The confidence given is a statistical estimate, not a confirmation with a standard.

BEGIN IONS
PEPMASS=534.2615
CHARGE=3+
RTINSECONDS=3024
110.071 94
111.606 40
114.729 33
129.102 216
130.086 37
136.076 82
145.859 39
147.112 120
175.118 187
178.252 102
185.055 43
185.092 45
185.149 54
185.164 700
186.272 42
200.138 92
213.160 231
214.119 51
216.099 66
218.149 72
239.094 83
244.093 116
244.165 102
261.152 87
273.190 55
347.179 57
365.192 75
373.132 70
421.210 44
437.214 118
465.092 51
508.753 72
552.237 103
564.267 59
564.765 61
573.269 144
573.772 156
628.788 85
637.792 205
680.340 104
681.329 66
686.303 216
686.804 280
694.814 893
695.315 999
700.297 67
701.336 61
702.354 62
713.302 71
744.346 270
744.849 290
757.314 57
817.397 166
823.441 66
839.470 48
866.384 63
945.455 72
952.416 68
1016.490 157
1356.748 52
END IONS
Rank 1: LVNEEAQHKDFDR, 99%
Mods: none; Molecular formula: C68H105N21O24; Theoretical neutral mass: 1599.7641 Da; Explained intensity: 73%; Bond coverage: 11 of 12; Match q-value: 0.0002; Measured neutral mass: 1599.763 Da; Order not fixed by the main ion series: F11-D12
Peak assignments: y11++ isotope = 695.32; y11++ = 694.81; a2 = 185.16; y12++ isotope = 744.85; y11-NH3++ isotope = 686.80; y12++ = 744.35; b2 = 213.16; y11-NH3++ = 686.30; y10++ = 637.79; y1 = 175.12; y6 = 817.40; y8 = 1016.49; y9++ isotope = 573.77; y9++ = 573.27; y3 = 437.21; internal-NE = 244.09; y5 = 680.34; y4 = 552.24; immonium H = 110.07; y10-H2O++ = 628.79; y7 = 945.46; y8++ = 508.75; internal-NEE = 373.13; internal-NE-CO = 216.10; y9-H2O++ isotope = 564.77; y9-H2O++ = 564.27; internal-VN = 214.12

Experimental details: Yeast (Saccharomyces cerevisiae) strains expressing HA-tagged Tom40 or a Tom40-18 variant were compared with a pdr5-deletion strain carrying the empty p426-ADH vector, four replicates each. The design likely probes proteins associated with the mitochondrial outer membrane translocase Tom40. Recorded for this sample: organism: Saccharomyces cerevisiae. The protease here was trypsin. Fragmentation type: HCD.